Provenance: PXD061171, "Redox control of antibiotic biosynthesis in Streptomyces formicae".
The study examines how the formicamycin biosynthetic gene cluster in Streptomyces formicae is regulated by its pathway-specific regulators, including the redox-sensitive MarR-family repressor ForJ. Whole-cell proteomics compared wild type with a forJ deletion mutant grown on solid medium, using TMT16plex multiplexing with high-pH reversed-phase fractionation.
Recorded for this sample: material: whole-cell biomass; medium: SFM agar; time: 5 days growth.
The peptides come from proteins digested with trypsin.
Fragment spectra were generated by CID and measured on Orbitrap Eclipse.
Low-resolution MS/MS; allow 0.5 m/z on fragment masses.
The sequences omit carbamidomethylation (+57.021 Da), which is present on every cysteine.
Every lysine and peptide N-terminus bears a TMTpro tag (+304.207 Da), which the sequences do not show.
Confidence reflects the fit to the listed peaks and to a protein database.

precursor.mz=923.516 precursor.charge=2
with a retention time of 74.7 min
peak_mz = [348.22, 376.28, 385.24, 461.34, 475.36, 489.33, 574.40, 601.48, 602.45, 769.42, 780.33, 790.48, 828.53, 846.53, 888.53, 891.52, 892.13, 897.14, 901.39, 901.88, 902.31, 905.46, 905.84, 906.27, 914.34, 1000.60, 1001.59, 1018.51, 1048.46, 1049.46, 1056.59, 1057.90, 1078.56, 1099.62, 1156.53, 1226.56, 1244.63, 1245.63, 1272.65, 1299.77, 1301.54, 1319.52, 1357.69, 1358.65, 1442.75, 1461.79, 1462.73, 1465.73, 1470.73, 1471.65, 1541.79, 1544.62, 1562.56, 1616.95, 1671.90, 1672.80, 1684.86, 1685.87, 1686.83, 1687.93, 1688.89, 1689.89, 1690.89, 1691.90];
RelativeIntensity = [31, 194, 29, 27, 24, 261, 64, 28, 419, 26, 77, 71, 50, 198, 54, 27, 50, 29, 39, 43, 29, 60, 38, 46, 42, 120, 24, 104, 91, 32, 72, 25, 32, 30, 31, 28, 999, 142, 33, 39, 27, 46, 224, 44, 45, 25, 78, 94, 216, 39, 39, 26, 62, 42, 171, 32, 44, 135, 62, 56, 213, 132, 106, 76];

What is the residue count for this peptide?
It contains 15 residues.

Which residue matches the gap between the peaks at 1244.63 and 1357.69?
The difference is 113.06, which corresponds to leucine or isoleucine (L/I), residue mass 113.08.

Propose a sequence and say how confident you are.
ALLPEGDVTVSVADR
How sure: 0.99
Lower-ranked matches: none in contention

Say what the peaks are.
846.53 y8, 1018.51 y10, 1244.63 y12, 1357.69 y13, 1470.73 y14, 376.28 b1, 489.33 b2, 602.45 b3, 1000.60 b7, 1099.62 b8, 1299.77 b10, 1671.90 b14, 1226.56 y12-H2O, 348.22 a1, 461.34 a2, 1245.63 y12 iso1, 1358.65 y13 iso1, 1471.65 y14 iso1, 1672.80 b14 iso1

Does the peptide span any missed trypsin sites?
No missed cleavages.

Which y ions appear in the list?
y8, y10, y12, y13 and y14.

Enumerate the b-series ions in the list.
b1, b2, b3, b7, b8, b10 and b14.